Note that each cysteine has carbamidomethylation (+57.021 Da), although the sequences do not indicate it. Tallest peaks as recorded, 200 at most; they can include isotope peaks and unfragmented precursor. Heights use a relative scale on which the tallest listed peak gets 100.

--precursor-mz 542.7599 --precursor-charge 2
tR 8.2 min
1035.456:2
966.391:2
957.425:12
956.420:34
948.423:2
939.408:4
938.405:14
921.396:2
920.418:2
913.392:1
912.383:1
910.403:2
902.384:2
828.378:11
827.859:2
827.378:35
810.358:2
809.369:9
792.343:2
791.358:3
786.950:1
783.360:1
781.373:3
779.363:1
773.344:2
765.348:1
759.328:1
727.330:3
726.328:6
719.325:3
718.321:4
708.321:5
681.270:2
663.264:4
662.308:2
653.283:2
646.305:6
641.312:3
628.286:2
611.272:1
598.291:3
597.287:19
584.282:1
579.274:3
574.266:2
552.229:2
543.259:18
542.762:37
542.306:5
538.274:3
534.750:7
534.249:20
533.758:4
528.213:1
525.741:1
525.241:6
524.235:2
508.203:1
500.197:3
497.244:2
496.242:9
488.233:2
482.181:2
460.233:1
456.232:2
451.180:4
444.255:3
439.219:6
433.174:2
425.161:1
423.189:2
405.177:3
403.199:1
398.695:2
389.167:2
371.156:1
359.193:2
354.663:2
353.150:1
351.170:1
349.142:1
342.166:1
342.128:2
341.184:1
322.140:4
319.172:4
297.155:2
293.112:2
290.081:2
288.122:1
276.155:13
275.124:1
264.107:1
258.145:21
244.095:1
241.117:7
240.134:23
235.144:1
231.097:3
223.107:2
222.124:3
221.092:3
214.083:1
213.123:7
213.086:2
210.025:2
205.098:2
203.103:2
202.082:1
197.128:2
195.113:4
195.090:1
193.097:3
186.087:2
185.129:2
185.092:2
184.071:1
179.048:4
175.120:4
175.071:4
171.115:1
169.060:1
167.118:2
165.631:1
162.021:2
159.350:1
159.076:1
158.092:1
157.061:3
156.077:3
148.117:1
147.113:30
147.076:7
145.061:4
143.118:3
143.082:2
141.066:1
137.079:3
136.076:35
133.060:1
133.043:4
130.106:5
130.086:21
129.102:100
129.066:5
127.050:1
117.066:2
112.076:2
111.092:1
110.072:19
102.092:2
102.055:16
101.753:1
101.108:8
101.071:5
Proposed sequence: KETETGYEK (high)
Mods: none
Molecular formula: C46H73N11O19
Share of listed intensity explained: 72%
Bonds covered: 8 of 8
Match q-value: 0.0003
Explained peaks:
129.102	y1-H2O
542.762	p^2
827.378	y7
136.076	imm Y
956.420	y8
147.113	y1
240.134	b2-H2O
258.145	b2
130.086	y1-NH3
534.249	p-NH3^2
597.287	y5
543.259	p^2 13C
102.055	imm E
938.405	b8
276.155	y2
957.425	y8 13C
828.378	y7 13C
809.369	b7
496.242	y4
101.108	a1
534.750	p-NH3^2 13C
241.117	b2-NH3
439.219	y3
726.328	y6
646.305	b6
708.321	y6-H2O
130.106	y1-H2O 13C
451.180	int. ETGY
939.408	b8 13C
533.758	p-H2O^2
322.140	int. TGY
231.097	int. ET
193.097	int. GY-CO
221.092	int. GY
781.373	a7
598.291	y5 13C
727.330	y6 13C
137.079	imm Y 13C
791.358	b7-H2O
579.274	y5-H2O
354.663	y6-H2O^2
203.103	int. ET-CO
213.086	int. ET-H2O
359.193	b3
389.167	int. TETG
488.233	b4
810.358	y7-NH3
792.343	b7-NH3
293.112	int. YE
497.244	y4 13C
342.166	b3-NH3
341.184	b3-H2O
159.076	int. TG
148.117	y1 13C
288.122	int. ETG
141.066	int. TG-H2O

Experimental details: Proteolytic enzyme: trypsin. Tandem mass spectra were obtained on Q Exactive HF by means of HCD fragmentation.